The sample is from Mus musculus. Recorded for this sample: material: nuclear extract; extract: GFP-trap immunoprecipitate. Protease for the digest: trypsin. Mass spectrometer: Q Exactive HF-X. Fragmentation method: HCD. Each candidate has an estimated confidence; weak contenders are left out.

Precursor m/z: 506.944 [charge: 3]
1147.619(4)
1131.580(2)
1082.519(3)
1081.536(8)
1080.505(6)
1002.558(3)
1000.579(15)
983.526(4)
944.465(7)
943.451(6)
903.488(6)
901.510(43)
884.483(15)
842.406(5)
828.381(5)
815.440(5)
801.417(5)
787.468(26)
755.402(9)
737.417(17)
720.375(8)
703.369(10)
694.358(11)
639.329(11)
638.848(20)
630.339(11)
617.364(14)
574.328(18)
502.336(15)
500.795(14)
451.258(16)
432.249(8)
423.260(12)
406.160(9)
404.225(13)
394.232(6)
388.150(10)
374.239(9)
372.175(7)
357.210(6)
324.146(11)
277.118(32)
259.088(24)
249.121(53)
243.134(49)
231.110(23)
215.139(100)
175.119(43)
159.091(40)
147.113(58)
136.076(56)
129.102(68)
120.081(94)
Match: LEEFVNGLDKQVK
Confidence: firm, 99%
Other candidates: none found
Modifications: none; Formula: C68H111N17O22; Monoisotopic mass: 1517.8090 Da; Matched intensity: 62%; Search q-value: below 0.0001; Observed mass: 1517.810 Da; Order taken from the database: G7-L8, Q11-V12
Ion assignments: a2 = 215.139, immonium F = 120.081, y1-H2O = 129.102, y1 = 147.113, b2 = 243.134, y8 = 901.510, internal-EF = 277.118, y7 = 787.468, y11^2 = 638.848, y10^2 = 574.328, y8^2 = 451.258, y9 = 1000.579, y4 = 502.336, y8-NH3 = 884.483, y9^2 = 500.795, y5 = 617.364, y12-H2O^2 = 694.358, y11-NH3^2 = 630.339, internal-EEF-H2O = 388.150, y12^2 = 703.369, internal-EEF = 406.160, y3 = 374.239, b3 = 372.175, y3-NH3 = 357.210